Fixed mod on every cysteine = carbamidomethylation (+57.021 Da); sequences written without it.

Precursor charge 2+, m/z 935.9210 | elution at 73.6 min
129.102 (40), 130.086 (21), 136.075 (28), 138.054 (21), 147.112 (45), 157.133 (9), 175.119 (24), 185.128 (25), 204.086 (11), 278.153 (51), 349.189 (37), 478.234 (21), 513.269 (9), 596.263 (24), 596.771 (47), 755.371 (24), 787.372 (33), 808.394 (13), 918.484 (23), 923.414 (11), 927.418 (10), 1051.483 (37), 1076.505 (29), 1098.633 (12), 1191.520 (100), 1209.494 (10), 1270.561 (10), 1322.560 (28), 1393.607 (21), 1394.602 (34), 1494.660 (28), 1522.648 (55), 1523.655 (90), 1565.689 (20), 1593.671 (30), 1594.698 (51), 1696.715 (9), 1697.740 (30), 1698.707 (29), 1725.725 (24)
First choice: LAEQAERYDDMAEAMK - 99%
Modifications: none | Mass error: +2.0 ppm | Matched intensity: 62% | Cleavages seen: 9 of 15 | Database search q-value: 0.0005 | From protein: YWHAB_Q_Z (MEDL_691, A0A8S3PR18) | Position in protein: 19-34 | Species: Mytilus edulis | Observed mass: 1869.827 Da | Order not shown by the fragments: L1-A2, E3-A5, E6-D9
Peak labels:
y1-H2O: 129.102
y1-NH3: 130.086
immonium Y: 136.075
y1: 147.112
a2: 157.133
b2: 185.128
y2: 278.153
y3: 349.189
y4: 478.234
b5: 513.269
b10++: 596.263
prec-NH3++: 927.418
b9: 1076.505
b10: 1191.520
b11: 1322.560
b12: 1393.607
b12 isotope: 1394.602
b13: 1522.648
b13 isotope: 1523.655
a14: 1565.689
b14: 1593.671

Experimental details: The biological material was derived from Mytilus edulis. Sample conditions: material: digestive gland mitochondria; extract: phosphoprotein enrichment; treatment: hypoxia-reoxygenation (10 min anoxia, 15 min reoxygenation). The peptides come from proteins digested with trypsin. Source instrument: Q Exactive.